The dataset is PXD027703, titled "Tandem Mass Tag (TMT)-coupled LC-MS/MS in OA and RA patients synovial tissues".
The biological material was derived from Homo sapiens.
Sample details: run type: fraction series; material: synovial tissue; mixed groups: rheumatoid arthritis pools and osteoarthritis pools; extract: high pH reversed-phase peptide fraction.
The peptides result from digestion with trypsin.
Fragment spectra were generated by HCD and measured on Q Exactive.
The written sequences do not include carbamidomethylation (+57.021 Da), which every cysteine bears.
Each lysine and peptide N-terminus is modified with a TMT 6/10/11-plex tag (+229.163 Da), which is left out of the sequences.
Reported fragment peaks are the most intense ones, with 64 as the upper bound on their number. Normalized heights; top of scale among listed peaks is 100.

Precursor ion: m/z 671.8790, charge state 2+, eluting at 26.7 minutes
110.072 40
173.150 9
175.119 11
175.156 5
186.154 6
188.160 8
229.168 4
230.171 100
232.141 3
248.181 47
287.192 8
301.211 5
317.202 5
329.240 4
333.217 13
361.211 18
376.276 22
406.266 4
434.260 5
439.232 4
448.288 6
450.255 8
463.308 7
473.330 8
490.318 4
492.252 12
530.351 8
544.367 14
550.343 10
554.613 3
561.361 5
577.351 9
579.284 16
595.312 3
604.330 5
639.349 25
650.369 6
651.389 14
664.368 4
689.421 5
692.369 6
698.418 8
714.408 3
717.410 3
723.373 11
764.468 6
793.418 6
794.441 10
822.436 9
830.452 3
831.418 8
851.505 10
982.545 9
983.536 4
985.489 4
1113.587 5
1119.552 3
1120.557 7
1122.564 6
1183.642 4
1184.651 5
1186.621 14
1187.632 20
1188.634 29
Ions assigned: 376.28 y(1) | 463.31 y(2) | 550.34 y(3) | 651.39 y(4) | 764.47 y(5) | 851.51 y(6) | 982.55 y(7) | 361.21 b(1) | 492.25 b(2) | 579.28 b(3) | 692.37 b(4) | 793.42 b(5) | 333.22 a(1) | 230.17 tag ion
Proposed peptide: MMSLTSSK (0.99)
PTMs: only the fixed ones
Formula: C51[13C]8H105N11[15N]2O17S2
Precursor mass error: +2.4 ppm
Matched intensity: 36%
Cleavages seen: 7 of 7
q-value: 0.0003
Source protein: Serine protease HTRA1 (HTRA1, Q92743)
Residues: 387-394
Species: Homo sapiens
Observed mass: 1341.743 Da
Order taken from the database: none